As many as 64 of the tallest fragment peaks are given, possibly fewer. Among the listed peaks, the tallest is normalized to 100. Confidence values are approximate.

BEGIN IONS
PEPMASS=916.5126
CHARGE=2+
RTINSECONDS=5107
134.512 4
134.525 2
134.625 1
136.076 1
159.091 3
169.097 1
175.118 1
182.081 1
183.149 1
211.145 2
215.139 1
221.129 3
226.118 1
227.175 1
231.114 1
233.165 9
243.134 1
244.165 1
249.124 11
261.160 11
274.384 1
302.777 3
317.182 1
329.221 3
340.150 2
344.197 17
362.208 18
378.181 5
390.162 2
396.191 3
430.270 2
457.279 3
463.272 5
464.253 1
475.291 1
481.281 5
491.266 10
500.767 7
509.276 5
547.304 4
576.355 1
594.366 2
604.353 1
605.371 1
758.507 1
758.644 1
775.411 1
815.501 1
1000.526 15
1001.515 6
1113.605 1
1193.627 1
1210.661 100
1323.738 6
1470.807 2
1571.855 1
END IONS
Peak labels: y1 175.118; y4 547.304; y6 775.411; y8 1000.526; y8++ 500.767; y9 1113.605; y10 1210.661; y11 1323.738; y12 1470.807; y13 1571.855; b2 261.160; b3 362.208; b4 509.276; y10-NH3 1193.627; b3-H2O 344.197; b4-H2O 491.266; b5-H2O 604.353; a2 233.165; a4 481.281; int. IP-CO 183.149; int. IP 211.145; int. FT-CO 221.129; int. PQ 226.118; int. FT-H2O 231.114; int. FT 249.124; int. FTF-H2O 378.181; int. FTF 396.191
Proposed peptide: LFTFIPLPQVEQLMR [99%]
Molecular formula: C87H138N20O21S | Monoisotopic mass: 1831.0066 Da | Precursor mass error: +2.2 ppm | Matched intensity: 82% | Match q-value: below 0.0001 | Stretches of unproven order: L1-F2, P8-Q9, V10-E11, Q12-M14

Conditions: The sample is from Drosophila melanogaster. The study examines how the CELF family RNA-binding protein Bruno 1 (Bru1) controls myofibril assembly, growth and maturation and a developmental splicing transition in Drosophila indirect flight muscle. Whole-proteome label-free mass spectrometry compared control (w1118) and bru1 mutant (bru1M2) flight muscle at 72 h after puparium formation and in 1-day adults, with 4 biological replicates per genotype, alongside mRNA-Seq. Recorded for this sample: material: flight muscle. Protein cleavage by trypsin. The instrument was Q Exactive HF, and the fragmentation method was HCD.